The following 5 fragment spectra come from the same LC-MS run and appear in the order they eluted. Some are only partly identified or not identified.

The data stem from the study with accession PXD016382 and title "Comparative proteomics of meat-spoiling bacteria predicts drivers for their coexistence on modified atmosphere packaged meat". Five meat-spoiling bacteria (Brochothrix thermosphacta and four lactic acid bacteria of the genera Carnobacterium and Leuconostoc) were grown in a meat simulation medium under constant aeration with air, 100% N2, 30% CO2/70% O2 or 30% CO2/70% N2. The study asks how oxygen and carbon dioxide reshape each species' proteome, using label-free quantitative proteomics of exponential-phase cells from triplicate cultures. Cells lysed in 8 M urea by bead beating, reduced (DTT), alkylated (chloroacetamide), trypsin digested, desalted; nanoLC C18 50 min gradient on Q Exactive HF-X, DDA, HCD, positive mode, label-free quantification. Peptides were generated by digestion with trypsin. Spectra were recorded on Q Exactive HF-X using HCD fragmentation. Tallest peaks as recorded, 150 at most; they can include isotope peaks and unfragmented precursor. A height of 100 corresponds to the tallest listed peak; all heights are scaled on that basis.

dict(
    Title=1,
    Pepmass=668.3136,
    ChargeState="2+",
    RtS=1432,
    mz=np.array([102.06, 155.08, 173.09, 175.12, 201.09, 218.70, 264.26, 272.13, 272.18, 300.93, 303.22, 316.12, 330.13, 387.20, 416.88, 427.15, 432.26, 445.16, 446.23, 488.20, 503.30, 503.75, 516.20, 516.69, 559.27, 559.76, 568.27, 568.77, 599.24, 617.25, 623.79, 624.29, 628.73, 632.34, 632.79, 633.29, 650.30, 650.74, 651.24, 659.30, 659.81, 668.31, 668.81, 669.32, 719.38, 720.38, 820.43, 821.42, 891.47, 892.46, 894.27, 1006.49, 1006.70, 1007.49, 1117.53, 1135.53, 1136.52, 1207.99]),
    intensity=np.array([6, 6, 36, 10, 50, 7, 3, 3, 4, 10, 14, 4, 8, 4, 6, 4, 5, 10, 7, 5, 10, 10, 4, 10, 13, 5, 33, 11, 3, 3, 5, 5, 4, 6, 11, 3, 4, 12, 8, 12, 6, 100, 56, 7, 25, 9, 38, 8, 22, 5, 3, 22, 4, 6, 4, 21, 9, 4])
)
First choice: AEEDATSEAEKR
Est. probability: 99%
Lower-ranked matches: none
Annotated peaks: 102.06 (immonium E), 173.09 (a2), 175.12 (y1), 201.09 (b2), 303.22 (y2), 316.12 (internal EDA), 330.13 (b3), 427.15 (b4-H2O), 432.26 (y3), 445.16 (b4), 446.23 (y8^2+), 488.20 (a5), 503.30 (y4), 503.75 (y9^2+), 516.20 (b5), 559.27 (y10-H2O^2+), 559.76 (y10-NH3^2+), 568.27 (y10^2+), 568.77 (y10^2+ 13C), 599.24 (b6-H2O), 617.25 (b6), 623.79 (y11-H2O^2+), 624.29 (y11-NH3^2+), 632.34 (y5), 632.79 (y11^2+), 633.29 (y11^2+ 13C), 659.30 (prec-H2O^2+), 659.81 (prec-H2O^2+ 13C), 668.31 (prec^2+), 668.81 (prec^2+ 13C), 669.32 (prec^2+ 13C2), 719.38 (y6), 720.38 (y6 13C), 820.43 (y7), 891.47 (y8), 1006.49 (y9), 1007.49 (y9 13C), 1117.53 (y10-H2O), 1135.53 (y10)

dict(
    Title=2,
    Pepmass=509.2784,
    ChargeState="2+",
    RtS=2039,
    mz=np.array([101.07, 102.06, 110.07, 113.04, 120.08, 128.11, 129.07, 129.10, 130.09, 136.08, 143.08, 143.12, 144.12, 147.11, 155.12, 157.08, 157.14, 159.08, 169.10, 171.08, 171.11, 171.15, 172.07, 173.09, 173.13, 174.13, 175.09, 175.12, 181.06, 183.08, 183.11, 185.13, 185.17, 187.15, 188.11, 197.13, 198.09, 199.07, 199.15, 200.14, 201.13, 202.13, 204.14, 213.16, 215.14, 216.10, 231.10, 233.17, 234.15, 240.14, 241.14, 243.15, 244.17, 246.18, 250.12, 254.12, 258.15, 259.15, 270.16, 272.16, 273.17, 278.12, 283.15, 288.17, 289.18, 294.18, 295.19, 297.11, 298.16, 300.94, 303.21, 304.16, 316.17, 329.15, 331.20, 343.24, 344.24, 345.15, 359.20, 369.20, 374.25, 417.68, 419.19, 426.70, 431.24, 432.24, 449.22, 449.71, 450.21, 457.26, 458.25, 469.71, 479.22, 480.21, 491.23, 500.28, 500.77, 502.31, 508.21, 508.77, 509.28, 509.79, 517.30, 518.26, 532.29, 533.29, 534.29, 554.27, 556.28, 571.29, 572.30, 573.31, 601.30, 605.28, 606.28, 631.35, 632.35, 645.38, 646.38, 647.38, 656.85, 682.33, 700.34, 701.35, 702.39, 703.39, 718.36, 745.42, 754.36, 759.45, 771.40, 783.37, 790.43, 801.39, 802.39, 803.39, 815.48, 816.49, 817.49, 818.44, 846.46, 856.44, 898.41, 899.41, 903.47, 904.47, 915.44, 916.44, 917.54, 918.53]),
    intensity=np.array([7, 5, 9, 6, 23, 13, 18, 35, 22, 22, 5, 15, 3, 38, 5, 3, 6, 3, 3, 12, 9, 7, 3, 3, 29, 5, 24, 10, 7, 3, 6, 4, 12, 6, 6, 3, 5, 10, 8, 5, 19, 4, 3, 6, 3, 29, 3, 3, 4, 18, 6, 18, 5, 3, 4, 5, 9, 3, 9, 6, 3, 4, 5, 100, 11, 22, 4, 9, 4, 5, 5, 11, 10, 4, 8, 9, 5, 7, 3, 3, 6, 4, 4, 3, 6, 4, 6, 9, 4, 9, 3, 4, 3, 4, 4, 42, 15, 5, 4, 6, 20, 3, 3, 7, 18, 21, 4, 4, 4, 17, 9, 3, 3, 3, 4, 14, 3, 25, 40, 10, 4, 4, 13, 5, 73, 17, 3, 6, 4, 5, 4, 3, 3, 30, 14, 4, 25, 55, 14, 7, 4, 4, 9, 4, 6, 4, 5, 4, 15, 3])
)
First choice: LGSQIVDER with an M+1 precursor
Est. probability: 90%
Lower-ranked matches: none
Annotated peaks: 101.07 (immonium Q), 102.06 (immonium E), 143.12 (a2), 144.12 (a2 13C), 171.11 (b2), 175.12 (y1), 240.14 (b3-H2O), 241.14 (b3-H2O 13C), 258.15 (b3), 259.15 (b3 13C), 304.16 (y2), 419.19 (y3), 518.26 (y4), 631.35 (y5), 632.35 (y5 13C), 903.47 (y8), 904.47 (y8 13C)

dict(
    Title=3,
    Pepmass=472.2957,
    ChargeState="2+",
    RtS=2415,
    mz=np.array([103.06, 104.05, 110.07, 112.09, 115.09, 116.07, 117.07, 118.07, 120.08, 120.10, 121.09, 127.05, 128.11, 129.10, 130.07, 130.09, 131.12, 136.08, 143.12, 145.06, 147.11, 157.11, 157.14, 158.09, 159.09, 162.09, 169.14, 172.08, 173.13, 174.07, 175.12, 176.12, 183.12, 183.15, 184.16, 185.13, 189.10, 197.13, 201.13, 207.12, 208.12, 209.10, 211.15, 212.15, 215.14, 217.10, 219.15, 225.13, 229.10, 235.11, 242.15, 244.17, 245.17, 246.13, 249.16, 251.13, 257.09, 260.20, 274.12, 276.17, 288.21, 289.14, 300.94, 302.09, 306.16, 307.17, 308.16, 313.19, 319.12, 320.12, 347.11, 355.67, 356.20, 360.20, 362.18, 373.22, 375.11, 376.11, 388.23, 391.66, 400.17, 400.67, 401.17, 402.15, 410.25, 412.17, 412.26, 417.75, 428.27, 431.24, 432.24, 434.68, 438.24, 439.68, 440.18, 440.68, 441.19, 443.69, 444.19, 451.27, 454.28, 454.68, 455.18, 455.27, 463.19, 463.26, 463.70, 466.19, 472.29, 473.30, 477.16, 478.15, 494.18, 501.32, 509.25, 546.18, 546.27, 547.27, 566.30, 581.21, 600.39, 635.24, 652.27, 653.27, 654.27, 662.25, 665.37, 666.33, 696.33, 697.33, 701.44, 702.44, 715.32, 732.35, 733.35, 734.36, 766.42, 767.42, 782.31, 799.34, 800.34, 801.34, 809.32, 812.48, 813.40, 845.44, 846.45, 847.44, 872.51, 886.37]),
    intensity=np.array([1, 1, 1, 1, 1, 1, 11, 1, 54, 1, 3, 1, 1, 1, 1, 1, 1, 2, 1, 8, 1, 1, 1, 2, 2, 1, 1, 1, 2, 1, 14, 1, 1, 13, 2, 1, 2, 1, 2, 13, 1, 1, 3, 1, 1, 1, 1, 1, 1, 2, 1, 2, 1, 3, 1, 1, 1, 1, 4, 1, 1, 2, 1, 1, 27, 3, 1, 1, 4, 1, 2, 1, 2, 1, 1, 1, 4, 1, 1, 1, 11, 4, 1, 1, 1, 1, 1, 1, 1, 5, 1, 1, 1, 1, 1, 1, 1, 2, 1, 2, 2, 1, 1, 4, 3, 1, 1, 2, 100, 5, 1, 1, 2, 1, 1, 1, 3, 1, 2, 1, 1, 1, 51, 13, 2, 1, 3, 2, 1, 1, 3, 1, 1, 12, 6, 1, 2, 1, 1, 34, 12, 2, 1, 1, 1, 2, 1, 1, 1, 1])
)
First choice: unidentified

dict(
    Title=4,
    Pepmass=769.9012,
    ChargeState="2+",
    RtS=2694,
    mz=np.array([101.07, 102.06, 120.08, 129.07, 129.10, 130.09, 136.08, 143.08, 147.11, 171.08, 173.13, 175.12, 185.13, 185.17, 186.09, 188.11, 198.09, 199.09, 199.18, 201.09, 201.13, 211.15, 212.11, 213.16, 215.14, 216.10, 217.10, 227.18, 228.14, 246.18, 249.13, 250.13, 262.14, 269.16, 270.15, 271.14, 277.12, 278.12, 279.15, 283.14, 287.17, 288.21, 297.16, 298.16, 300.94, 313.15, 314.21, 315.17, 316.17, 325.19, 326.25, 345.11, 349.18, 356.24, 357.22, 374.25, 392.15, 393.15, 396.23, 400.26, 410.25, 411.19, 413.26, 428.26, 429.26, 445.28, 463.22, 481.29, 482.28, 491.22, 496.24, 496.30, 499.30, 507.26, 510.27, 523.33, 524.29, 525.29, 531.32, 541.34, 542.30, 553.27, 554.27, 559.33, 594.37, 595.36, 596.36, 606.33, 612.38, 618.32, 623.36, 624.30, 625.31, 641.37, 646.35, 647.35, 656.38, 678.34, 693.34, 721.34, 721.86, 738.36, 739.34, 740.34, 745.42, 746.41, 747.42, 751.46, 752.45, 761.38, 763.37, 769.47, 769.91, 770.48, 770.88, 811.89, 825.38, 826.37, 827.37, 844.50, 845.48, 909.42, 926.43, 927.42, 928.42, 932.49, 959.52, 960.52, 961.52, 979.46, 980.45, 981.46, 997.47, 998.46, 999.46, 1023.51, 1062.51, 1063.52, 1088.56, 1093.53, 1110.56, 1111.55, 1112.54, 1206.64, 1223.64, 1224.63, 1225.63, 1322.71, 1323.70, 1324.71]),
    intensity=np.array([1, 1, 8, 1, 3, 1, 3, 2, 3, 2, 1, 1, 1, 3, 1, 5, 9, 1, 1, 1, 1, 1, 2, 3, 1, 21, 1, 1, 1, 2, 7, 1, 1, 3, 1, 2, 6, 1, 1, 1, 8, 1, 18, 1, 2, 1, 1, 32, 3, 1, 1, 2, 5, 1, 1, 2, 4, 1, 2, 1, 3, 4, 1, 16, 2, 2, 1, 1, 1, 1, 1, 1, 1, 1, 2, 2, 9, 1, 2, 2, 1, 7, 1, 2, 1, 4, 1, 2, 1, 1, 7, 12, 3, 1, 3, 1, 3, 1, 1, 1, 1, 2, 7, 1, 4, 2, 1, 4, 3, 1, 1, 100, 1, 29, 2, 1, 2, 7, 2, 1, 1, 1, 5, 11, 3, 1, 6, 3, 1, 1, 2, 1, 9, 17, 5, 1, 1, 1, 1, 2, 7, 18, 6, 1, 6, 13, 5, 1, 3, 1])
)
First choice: NTVIIATSN[Deamidated]AGFSDK
Est. probability: 99%
Lower-ranked matches: none
Annotated peaks: 101.07 (internal AG-CO), 120.08 (immonium F), 129.07 (internal AG), 129.10 (y1-H2O), 130.09 (y1-NH3), 147.11 (y1), 173.13 (internal TV-CO), 185.13 (internal IA), 185.17 (internal VI-CO), 188.11 (a2), 198.09 (b2-H2O), 199.09 (b2-H2O 13C), 199.18 (internal II-CO), 201.13 (internal TV), 213.16 (internal VI), 216.10 (b2), 217.10 (b2 13C), 227.18 (internal II), 262.14 (y2), 287.17 (a3), 297.16 (b3-H2O), 298.16 (b3-H2O 13C), 314.21 (internal TVI), 315.17 (b3), 316.17 (b3 13C), 326.25 (internal VII), 349.18 (y3), 400.26 (a4), 410.25 (b4-H2O), 428.26 (b4), 429.26 (b4 13C), 491.22 (y10-NH3^2+), 496.24 (y4), 523.33 (b5-H2O), 541.34 (b5), 553.27 (y5), 554.27 (y5 13C), 594.37 (b6-H2O), 612.38 (b6), 624.30 (y6), 625.31 (y6 13C), 739.34 (y7), 740.34 (y7 13C), 761.38 (prec-NH3^2+), 826.37 (y8), 827.37 (y8 13C), 909.42 (y9-H2O), 927.42 (y9), 928.42 (y9 13C), 980.45 (y10-H2O), 981.46 (y10-H2O 13C), 998.46 (y10), 999.46 (y10 13C), 1093.53 (y11-H2O), 1111.55 (y11), 1112.54 (y11 13C), 1224.63 (y12), 1225.63 (y12 13C), 1323.70 (y13), 1324.71 (y13 13C)

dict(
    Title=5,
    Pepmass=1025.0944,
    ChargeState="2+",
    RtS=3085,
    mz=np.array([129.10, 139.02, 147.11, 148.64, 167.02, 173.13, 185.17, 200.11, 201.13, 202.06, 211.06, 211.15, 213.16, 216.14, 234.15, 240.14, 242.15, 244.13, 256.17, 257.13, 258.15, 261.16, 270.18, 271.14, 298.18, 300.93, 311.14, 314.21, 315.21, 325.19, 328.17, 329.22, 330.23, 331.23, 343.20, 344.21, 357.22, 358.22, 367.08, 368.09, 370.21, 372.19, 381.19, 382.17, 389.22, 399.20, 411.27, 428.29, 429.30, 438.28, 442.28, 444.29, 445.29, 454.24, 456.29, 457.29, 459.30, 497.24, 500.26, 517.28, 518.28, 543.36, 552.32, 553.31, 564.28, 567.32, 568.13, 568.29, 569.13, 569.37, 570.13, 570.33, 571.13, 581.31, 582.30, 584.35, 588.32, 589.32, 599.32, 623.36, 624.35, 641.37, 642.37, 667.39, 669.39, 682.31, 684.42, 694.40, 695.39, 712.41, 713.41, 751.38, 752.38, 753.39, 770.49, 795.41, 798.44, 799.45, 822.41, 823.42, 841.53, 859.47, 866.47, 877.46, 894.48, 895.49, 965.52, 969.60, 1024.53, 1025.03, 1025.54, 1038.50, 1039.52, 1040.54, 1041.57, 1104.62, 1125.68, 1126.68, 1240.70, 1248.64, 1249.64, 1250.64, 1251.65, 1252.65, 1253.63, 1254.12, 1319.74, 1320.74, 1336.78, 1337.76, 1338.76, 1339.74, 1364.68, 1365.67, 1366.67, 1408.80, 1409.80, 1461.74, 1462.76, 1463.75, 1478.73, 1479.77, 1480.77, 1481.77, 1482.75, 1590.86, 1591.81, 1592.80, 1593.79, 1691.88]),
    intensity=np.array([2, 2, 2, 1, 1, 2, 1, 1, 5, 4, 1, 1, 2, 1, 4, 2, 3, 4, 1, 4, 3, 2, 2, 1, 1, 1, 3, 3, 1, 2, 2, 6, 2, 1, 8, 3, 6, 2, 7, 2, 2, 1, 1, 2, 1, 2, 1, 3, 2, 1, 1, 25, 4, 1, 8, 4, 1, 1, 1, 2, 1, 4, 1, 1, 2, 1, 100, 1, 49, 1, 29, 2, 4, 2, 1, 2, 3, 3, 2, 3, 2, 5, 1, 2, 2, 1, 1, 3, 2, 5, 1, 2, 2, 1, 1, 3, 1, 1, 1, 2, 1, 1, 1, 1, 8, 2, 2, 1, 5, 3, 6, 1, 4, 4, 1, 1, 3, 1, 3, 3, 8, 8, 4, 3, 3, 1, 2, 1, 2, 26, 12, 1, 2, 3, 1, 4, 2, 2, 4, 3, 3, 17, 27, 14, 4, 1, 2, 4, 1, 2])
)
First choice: SLIQQAAPN[Deamidated]GVQANIVPISK
Est. probability: 90%
Lower-ranked matches: none
Annotated peaks: 129.10 (y1-H2O), 147.11 (y1), 173.13 (a2), 201.13 (b2), 216.14 (y2-H2O), 234.15 (y2), 240.14 (internal AAP), 271.14 (internal QAA), 298.18 (internal PIS), 314.21 (b3), 328.17 (internal QQA), 329.22 (y3-H2O), 330.23 (y3-H2O 13C), 370.21 (internal IQQ), 399.20 (internal QQAA), 444.29 (y4), 445.29 (y4 13C), 543.36 (y5), 552.32 (b5-H2O), 553.31 (b5-NH3), 570.33 (b5), 623.36 (b6-H2O), 641.37 (b6), 642.37 (b6 13C), 669.39 (y13^2+), 694.40 (b7-H2O), 712.41 (b7), 713.41 (b7 13C), 770.49 (y7), 841.53 (y8), 859.47 (y17-H2O^2+), 1125.68 (y11), 1126.68 (y11 13C), 1240.70 (y12), 1319.74 (y13-H2O), 1320.74 (y13-H2O 13C), 1337.76 (y13), 1338.76 (y13 13C), 1408.80 (y14), 1409.80 (y14 13C), 1590.86 (y16-NH3)